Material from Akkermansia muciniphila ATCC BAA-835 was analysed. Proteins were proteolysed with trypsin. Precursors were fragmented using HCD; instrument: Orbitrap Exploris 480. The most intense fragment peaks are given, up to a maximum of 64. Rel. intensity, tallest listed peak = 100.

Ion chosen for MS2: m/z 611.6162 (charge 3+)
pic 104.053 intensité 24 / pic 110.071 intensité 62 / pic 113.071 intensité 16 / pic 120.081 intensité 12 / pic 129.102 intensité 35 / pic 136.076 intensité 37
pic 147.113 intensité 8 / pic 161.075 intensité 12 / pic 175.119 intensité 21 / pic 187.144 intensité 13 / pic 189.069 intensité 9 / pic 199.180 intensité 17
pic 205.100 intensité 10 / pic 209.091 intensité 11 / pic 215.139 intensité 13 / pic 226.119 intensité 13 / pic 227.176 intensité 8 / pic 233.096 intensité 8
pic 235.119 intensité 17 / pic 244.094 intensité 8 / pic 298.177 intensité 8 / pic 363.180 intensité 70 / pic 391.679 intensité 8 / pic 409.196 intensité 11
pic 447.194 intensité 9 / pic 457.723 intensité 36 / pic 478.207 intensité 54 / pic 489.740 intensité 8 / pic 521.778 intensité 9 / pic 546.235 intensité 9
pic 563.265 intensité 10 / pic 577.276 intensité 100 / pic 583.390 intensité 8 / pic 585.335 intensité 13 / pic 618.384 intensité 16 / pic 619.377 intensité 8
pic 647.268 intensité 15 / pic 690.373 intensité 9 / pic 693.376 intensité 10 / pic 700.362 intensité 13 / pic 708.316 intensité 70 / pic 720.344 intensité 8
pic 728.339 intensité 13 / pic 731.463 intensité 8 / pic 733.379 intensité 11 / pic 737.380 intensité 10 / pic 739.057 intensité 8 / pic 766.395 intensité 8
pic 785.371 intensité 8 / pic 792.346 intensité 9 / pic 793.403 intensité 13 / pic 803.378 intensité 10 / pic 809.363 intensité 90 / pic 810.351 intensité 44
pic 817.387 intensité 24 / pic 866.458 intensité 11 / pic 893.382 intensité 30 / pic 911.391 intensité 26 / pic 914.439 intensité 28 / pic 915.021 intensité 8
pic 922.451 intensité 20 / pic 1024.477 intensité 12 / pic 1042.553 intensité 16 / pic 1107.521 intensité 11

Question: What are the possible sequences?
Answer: GMNKDTYTLTMVDGMR (very high)

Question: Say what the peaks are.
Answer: y1 175.119 | y3 363.180 | y4 478.207 | y5 577.276 | y6 708.316 | y7 809.363 | y8 922.451 | b2 189.069 | b5 546.235 | b7 810.351 | b8 911.391 | b9 1024.477 | b10^2 563.265 | b8-H2O 893.382 | b8-H2O^2 447.194 | b10-H2O 1107.521 | a2 161.075 | int(TL-CO) 187.144 | int(TM-CO) 205.100 | int(TL) 215.139 | int(TM) 233.096 | Imm-M 104.053 | Imm-Y 136.076

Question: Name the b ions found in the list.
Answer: b2, b5, b7, b8, b9 and b10.

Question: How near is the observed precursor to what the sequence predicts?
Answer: The computed m/z is 611.6162; the error is therefore +0.1 ppm.

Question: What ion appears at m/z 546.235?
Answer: At m/z 546.235: b5, corresponding to the first 5 residues (GMNKD), charge 1+.

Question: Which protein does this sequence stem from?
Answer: TonB-dependent receptor (Amuc_1684, B2UM58), residues 115 to 130.